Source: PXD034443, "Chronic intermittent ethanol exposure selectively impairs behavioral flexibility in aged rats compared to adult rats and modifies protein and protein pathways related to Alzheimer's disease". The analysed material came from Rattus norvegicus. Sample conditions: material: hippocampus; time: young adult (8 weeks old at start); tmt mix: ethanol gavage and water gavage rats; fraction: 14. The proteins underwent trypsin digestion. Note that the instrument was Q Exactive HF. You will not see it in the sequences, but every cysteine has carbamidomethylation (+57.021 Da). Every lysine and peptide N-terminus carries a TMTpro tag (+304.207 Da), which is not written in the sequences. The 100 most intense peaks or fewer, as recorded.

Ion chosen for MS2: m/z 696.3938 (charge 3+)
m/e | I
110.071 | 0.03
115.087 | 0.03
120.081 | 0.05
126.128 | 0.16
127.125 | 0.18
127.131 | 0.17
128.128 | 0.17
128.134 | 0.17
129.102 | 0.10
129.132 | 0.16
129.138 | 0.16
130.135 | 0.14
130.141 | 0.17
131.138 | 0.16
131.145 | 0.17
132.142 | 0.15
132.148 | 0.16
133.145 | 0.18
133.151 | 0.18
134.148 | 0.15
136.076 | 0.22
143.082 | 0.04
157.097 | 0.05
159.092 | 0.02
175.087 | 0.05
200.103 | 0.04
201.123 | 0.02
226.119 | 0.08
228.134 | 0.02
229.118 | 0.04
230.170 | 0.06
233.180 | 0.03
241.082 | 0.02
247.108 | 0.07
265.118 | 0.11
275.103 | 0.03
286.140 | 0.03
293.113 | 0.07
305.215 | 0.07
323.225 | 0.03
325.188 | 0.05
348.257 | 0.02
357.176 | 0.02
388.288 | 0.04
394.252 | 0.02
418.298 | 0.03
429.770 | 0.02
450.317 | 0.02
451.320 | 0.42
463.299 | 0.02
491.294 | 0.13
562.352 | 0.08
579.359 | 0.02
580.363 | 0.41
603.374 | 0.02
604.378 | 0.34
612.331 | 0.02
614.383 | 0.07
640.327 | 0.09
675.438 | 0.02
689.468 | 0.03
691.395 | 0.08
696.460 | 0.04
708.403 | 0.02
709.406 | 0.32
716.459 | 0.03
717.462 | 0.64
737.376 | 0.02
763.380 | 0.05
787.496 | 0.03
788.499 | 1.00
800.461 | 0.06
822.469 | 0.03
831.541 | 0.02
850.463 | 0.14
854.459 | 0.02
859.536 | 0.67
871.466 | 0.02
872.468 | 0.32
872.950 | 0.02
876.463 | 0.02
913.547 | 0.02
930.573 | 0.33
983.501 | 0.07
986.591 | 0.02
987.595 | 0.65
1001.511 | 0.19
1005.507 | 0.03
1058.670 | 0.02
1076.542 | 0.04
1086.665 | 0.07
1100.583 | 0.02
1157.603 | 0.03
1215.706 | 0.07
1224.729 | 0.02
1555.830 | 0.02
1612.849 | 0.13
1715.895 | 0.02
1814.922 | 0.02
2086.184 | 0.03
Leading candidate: WLLAAAGVEYEEK
How sure: near certain, 99%
Alternative assignments: none in contention
Elemental formula: C85[13C]14H153N17[15N]4O27 | Calculated monoisotopic mass: 2086.1596 Da | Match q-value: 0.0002 | Precursor neutral mass: 2086.160 Da | Order not shown by the fragments: none
Marked peaks: 115.09 [int. AA-CO] | 126.13 [reporter ion] | 127.13 [reporter ion] | 127.13 [reporter ion] | 128.13 [reporter ion] | 128.13 [reporter ion] | 129.10 [int. GV-CO] | 129.13 [reporter ion] | 129.14 [reporter ion] | 130.14 [reporter ion] | 130.14 [reporter ion] | 131.14 [reporter ion] | 131.15 [reporter ion] | 132.14 [reporter ion] | 132.15 [reporter ion] | 133.15 [reporter ion] | 133.15 [reporter ion] | 134.15 [reporter ion] | 136.08 [Imm-Y] | 143.08 [int. AA] | 157.10 [int. GV] | 159.09 [Imm-W] | 200.10 [int. AAG] | 201.12 [int. VE-CO] | 228.13 [int. AGV] | 229.12 [int. VE] | 265.12 [int. EY-CO] | 275.10 [int. EY-H2O] | 286.14 [int. GVE] | 293.11 [int. EY] | 305.22 [cleaved tag] | 357.18 [int. AGVE] | 451.32 [y1] | 463.30 [a1] | 491.29 [b1] | 562.35 [y2-H2O] | 580.36 [y2] | 604.38 [b2] | 689.47 [a3] | 691.40 [y3-H2O] | 709.41 [y3] | 717.46 [b3] | 788.50 [b4] | 831.54 [a5] | 854.46 [y4-H2O] | 859.54 [b5] | 872.47 [y4] | 930.57 [b6] | 983.50 [y5-H2O] | 987.60 [b7] | 1001.51 [y5] | 1058.67 [a8] | 1086.67 [b8] | 1100.58 [y6] | 1157.60 [y7] | 1215.71 [b9]